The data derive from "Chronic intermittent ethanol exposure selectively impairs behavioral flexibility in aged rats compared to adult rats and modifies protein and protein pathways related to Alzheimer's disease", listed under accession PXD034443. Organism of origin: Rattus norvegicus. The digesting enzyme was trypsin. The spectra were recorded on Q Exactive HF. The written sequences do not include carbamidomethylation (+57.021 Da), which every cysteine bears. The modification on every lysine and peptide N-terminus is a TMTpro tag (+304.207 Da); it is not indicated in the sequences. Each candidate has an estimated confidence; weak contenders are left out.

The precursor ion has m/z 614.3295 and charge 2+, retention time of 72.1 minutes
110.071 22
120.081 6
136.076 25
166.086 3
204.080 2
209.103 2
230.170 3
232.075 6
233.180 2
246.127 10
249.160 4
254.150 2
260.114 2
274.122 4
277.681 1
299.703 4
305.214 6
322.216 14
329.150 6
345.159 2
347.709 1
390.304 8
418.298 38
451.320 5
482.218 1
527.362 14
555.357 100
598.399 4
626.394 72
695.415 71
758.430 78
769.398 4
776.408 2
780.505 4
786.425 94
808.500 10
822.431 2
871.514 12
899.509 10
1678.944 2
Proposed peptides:
#1 IHACLYF - near certain
Mods: only the fixed ones | Calculated monoisotopic mass: 1226.6443 Da | Explained intensity: 80% | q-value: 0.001 | Neutral mass: 1226.644 Da | Order not fixed by the main ion series: none
Ion assignments:
  555.357 b2
  786.425 b4
  758.430 a4
  626.394 b3
  418.298 b1
  136.076 imm(Y)
  110.071 imm(H)
  527.362 a2
  871.514 a5
  246.127 internal-CL-CO
  899.509 b5
  390.304 a1
  120.081 imm(F)
  329.150 y2
  232.075 internal-AC
  305.214 intact tag
  598.399 a3
  274.122 internal-CL
  166.086 y1
  209.103 internal-HA
  345.159 internal-ACL
  204.080 internal-AC-CO
  482.218 internal-HACL